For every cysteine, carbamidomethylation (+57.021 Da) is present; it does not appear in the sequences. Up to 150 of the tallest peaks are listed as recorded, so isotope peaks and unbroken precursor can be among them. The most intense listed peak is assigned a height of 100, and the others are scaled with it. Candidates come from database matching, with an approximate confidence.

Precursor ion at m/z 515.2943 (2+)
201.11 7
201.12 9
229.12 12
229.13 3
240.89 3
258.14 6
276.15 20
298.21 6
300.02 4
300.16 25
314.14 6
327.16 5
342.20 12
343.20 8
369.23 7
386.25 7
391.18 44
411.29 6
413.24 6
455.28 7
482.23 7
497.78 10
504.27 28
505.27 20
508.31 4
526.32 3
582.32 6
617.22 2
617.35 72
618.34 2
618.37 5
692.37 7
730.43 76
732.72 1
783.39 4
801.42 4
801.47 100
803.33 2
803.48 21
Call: DLALLIDEK - 0.99
Modifications: none; Chemical formula: C46H80N10O16; Theoretical neutral mass: 1028.5754 Da; Share of listed intensity explained: 76%; Backbone bonds with an ion: 6 of 8; Measured neutral mass: 1028.574 Da; Order taken from the database: D1-L2, E8-K9
Marked peaks:
- a2, 201.12
- b2, 229.12
- y2-H2O, 258.14
- y2, 276.15
- int(LAL), 298.21
- b3, 300.16
- int(LID), 342.20
- y3, 391.18
- int(LALL), 411.29
- b4, 413.24
- int(LLID), 455.28
- y4, 504.27
- b5-H2O, 508.31
- b5, 526.32
- y5, 617.35
- y6, 730.43
- y7, 801.47

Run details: The analysed material came from Flavobacterium johnsoniae. Sample details: medium: CYE medium. The digesting enzyme was trypsin. Acquisition was done on timsTOF Pro.